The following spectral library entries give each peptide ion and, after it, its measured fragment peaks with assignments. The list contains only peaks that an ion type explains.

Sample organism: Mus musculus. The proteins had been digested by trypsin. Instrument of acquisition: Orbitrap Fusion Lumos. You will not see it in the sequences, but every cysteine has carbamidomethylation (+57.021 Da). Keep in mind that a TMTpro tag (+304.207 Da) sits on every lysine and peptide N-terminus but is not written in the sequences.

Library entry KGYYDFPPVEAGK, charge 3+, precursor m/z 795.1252
120.08 / 307 "Imm-F"
136.08 / 298 "Imm-Y"
305.22 / 384 "whole tag"
451.32 / 999 "y1"
508.35 / 407 "y2"
579.38 / 569 "y3"
618.35 / 742 "b5^2"
708.43 / 401 "y4"
904.53 / 397 "y6"
Confidence in the match: confident, 99%

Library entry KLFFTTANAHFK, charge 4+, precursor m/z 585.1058
110.07 / 999 "Imm-H"
120.08 / 197 "Imm-F"
181.11 / 34 "int. AH-CO"
209.10 / 58 "int. AH"
257.14 / 44 "int. HF-CO"
285.14 / 45 "int. HF"
305.22 / 131 "whole tag"
323.15 / 22 "int. NAH"
368.23 / 101 "y3^2"
369.26 / 48 "b1^2"
425.81 / 153 "b2^2"
451.32 / 407 "y1"
499.34 / 250 "b3^2"
572.88 / 164 "b4^2"
598.39 / 548 "y2"
614.39 / 99 "b5-H2O^2"
623.40 / 147 "b5^2"
664.92 / 139 "b6-H2O^2"
673.93 / 128 "b6^2"
700.44 / 83 "b7-H2O^2"
709.44 / 122 "b7^2"
735.45 / 154 "y3"
766.46 / 200 "b8^2"
801.99 / 42 "b9^2"
806.49 / 39 "y4"
920.53 / 29 "y5"
1092.63 / 20 "y7"
Confidence in the match: confident, 99%

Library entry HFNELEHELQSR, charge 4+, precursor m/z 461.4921
101.07 / 38 "Imm-Q"
102.06 / 143 "Imm-E"
110.07 / 999 "Imm-H"
112.09 / 33 "Imm-R-NH3"
120.08 / 609 "Imm-F"
158.09 / 64 "y1-NH3"
175.12 / 131 "y1"
215.14 / 48 "int. EL-CO"
216.10 / 47 "int. QS"
221.64 / 106 "b1^2"
225.12 / 26 "int. EL-H2O"
226.08 / 25 "int. NE-H2O"
239.11 / 15 "int. EH-CO"
242.15 / 24 "int. LQ"
243.14 / 20 "int. EL"
244.09 / 63 "int. NE"
245.13 / 33 "y2-NH3"
249.10 / 36 "int. EH-H2O"
262.12 / 44 "int. FN"
262.15 / 62 "y2"
267.11 / 58 "int. EH"
295.17 / 30 "b2^2"
305.22 / 123 "whole tag"
352.20 / 192 "b3^2"
357.18 / 23 "int. NEL"
372.20 / 22 "y3-H2O"
373.19 / 43 "y3-NH3"
378.14 / 18 "int. EHE-H2O"
380.19 / 17 "int. LEH"
385.20 / 79 "y6^2"
390.21 / 119 "y3"
391.16 / 24 "int. FNE"
396.15 / 16 "int. EHE"
404.54 / 17 "b7^3"
408.21 / 20 "b4-NH3^2"
414.28 / 139 "a1"
416.72 / 306 "b4^2"
440.72 / 23 "y7-H2O^2"
442.28 / 323 "b1"
473.26 / 46 "b5^2"
503.30 / 262 "y4"
509.24 / 17 "int. ELEH"
529.27 / 17 "b6-NH3^2"
537.78 / 47 "b6^2"
589.34 / 49 "b2"
614.33 / 43 "y5-H2O"
619.30 / 16 "y10-NH3^2"
632.34 / 274 "y5"
703.39 / 23 "b3"
752.37 / 19 "y6-NH3"
769.40 / 137 "y6"
832.43 / 41 "b4"
880.44 / 29 "y7-H2O"
898.44 / 99 "y7"
1011.53 / 34 "y8"
1074.55 / 32 "b6"
Confidence in the match: confident, 99%

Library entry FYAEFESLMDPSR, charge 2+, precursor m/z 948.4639
112.09 / 15 "Imm-R-NH3"
120.08 / 43 "Imm-F"
136.08 / 19 "Imm-Y"
158.09 / 23 "y1-NH3"
175.12 / 170 "y1"
185.09 / 23 "int. PS"
245.12 / 35 "y2-NH3"
262.15 / 17 "y2"
277.12 / 10 "int. EF"
305.21 / 54 "whole tag"
341.19 / 80 "y3-H2O"
342.18 / 108 "y3-NH3"
346.14 / 11 "int. YAE-H2O"
359.21 / 999 "y3"
364.15 / 17 "int. YAE"
424.29 / 62 "a1"
452.28 / 116 "b1"
457.21 / 21 "y4-NH3"
587.35 / 19 "a2"
615.35 / 58 "b2"
658.39 / 11 "a3"
686.39 / 61 "b3"
718.36 / 12 "y6"
787.43 / 15 "a4"
805.39 / 53 "y7"
815.43 / 100 "b4"
962.50 / 26 "b5"
1081.50 / 44 "y9"
1091.55 / 38 "b6"
1160.56 / 29 "b7-H2O"
1178.57 / 21 "b7"
1210.55 / 21 "y10"
1281.58 / 26 "y11"
Confidence in the match: confident, 99%

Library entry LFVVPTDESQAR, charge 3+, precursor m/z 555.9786
101.07 / 15 "Imm-Q"
102.06 / 11 "Imm-E"
112.09 / 20 "Imm-R-NH3"
120.08 / 129 "Imm-F"
158.09 / 54 "y1-NH3"
171.11 / 110 "int. PT-CO"
175.12 / 152 "y1"
181.10 / 18 "int. PT-H2O"
189.09 / 12 "int. TD-CO"
199.07 / 16 "int. TD-H2O"
199.11 / 44 "int. PT"
216.10 / 36 "int. SQ"
217.08 / 28 "int. TD"
229.13 / 21 "y2-NH3"
245.08 / 21 "int. DE"
246.16 / 29 "y2"
296.13 / 17 "int. PTD-H2O"
305.22 / 72 "whole tag"
314.14 / 38 "int. PTD"
346.13 / 16 "int. TDE"
357.19 / 22 "y3-NH3"
374.22 / 27 "y3"
390.31 / 87 "a1"
418.30 / 536 "b1"
443.18 / 31 "int. PTDE"
444.22 / 21 "y4-NH3"
452.22 / 41 "y8^2"
461.25 / 143 "y4"
537.37 / 107 "a2"
565.37 / 999 "b2"
572.28 / 34 "y5-H2O"
590.29 / 290 "y5"
636.44 / 152 "a3"
658.27 / 18 "int. PTDESQ"
664.44 / 720 "b3"
688.30 / 25 "y6-NH3"
705.32 / 254 "y6"
735.51 / 24 "a4"
763.51 / 70 "b4"
788.35 / 46 "y7-H2O"
806.37 / 410 "y7"
885.41 / 79 "y8-H2O"
886.40 / 75 "y8-NH3"
903.42 / 569 "y8"
Confidence in the match: confident, 99%